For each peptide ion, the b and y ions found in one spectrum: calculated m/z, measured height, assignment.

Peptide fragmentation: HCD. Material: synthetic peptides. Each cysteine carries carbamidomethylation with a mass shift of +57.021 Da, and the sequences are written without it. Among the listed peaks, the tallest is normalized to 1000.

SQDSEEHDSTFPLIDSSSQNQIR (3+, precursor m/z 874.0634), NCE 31
175.12 = 200 <y1>
216.10 = 140 <b2>
288.20 = 90 <y2>
331.12 = 50 <b3>
373.20 = 20 <y6 2+>
416.26 = 50 <y3>
530.30 = 100 <y4>
632.24 = 30 <b11 2+>
658.36 = 120 <y5>
679.36 = 110 <y12 2+>
680.77 = 90 <b12 2+>
737.31 = 20 <b13 2+>
745.40 = 370 <y6>
752.89 = 20 <y13 2+>
793.85 = 20 <b14 2+>
813.30 = 50 <b7>
832.43 = 300 <y7>
919.46 = 560 <y8>
928.33 = 80 <b8>
1015.36 = 90 <b9>
1034.49 = 1000 <y9>
1116.41 = 140 <b10>
1147.57 = 440 <y10>
1260.65 = 130 <y11>
1263.48 = 370 <b11>
1357.71 = 170 <y12>
1473.61 = 130 <b13>
1586.70 = 20 <b14>

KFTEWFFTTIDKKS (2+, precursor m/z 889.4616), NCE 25
234.14 = 280 <y2>
276.17 = 100 <b2>
362.24 = 310 <y3>
377.22 = 40 <b3>
477.27 = 120 <y4>
506.26 = 100 <b4>
691.40 = 50 <y6>
692.34 = 110 <b5>
751.88 = 130 <y12 2+>
772.89 = 50 <b12 2+>
825.41 = 180 <y13 2+>
836.94 = 1000 <b13 2+>
839.41 = 90 <b6>
939.51 = 150 <y8>
986.48 = 100 <b7>
1086.58 = 150 <y9>
1087.52 = 70 <b8>
1188.57 = 70 <b9>
1272.66 = 70 <y10>
1301.66 = 50 <b10>
1401.70 = 30 <y11>
1416.68 = 140 <b11>
1544.78 = 50 <b12>

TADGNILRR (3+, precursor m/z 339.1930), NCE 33
173.09 = 90 <b2>
175.12 = 540 <y1>
222.66 = 20 <y3 2+>
279.20 = 50 <y4 2+>
331.22 = 20 <y2>
336.22 = 30 <y5 2+>
364.73 = 1000 <y6 2+>
422.24 = 400 <y7 2+>
444.30 = 70 <y3>
457.76 = 310 <y8 2+>
557.39 = 20 <y4>
728.45 = 10 <y6>

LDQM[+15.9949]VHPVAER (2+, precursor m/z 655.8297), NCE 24
175.12 = 100 <y1>
357.18 = 100 <b3>
375.20 = 100 <y3>
477.74 = 90 <y8 2+>
504.21 = 240 <b4>
541.77 = 640 <y9 2+>
571.32 = 1000 <y5>
599.29 = 250 <y10 2+>
603.28 = 270 <b5>
708.38 = 740 <y6>
740.34 = 570 <b6>
807.45 = 200 <y7>
936.46 = 90 <b8>
954.48 = 110 <y8>
1007.50 = 80 <b9>
1136.54 = 90 <b10>

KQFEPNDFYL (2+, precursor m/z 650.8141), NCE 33
132.10 = 230 <y1>
257.16 = 60 <b2>
295.17 = 540 <y2>
372.69 = 30 <b6 2+>
404.23 = 120 <b3>
430.20 = 120 <b7 2+>
503.74 = 20 <b8 2+>
533.27 = 420 <b4>
630.32 = 20 <b5>
744.37 = 110 <b6>
768.36 = 50 <y6>
859.39 = 1000 <b7>
1006.46 = 600 <b8>
1169.53 = 70 <b9>

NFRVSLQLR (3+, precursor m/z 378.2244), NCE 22
144.61 = 10 <y2 2+>
175.12 = 80 <y1>
208.63 = 70 <y3 2+>
209.61 = 20 <b3 2+>
259.15 = 20 <b4 2+>
262.12 = 20 <b2>
265.18 = 70 <y4 2+>
288.20 = 510 <y2>
302.66 = 50 <b5 2+>
308.69 = 10 <y5 2+>
359.21 = 10 <b6 2+>
416.26 = 1000 <y3>
418.22 = 50 <b3>
436.28 = 440 <y7 2+>
509.81 = 750 <y8 2+>
517.29 = 50 <b4>
529.35 = 240 <y4>
604.32 = 140 <b5>
616.38 = 90 <y5>
715.45 = 20 <y6>
717.40 = 50 <b6>

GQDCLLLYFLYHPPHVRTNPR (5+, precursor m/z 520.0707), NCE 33
175.12 = 20 <y1>
186.09 = 30 <b2>
272.17 = 10 <y2>
358.54 = 30 <y9 3+>
404.22 = 110 <y10 3+>
458.58 = 40 <y11 3+>
461.14 = 40 <b4>
487.26 = 10 <y4>
488.78 = 90 <y8 2+>
496.27 = 70 <y12 3+>
537.30 = 1000 <y9 2+>
545.30 = 150 <y13 3+>
574.23 = 80 <b5>
599.65 = 90 <y14 3+>
605.83 = 310 <y10 2+>
637.34 = 40 <y15 3+>
687.36 = 300 <y11 2+>
743.90 = 200 <y12 2+>
800.40 = 20 <b7>
817.44 = 120 <y13 2+>
898.97 = 50 <y14 2+>
1073.60 = 10 <y9>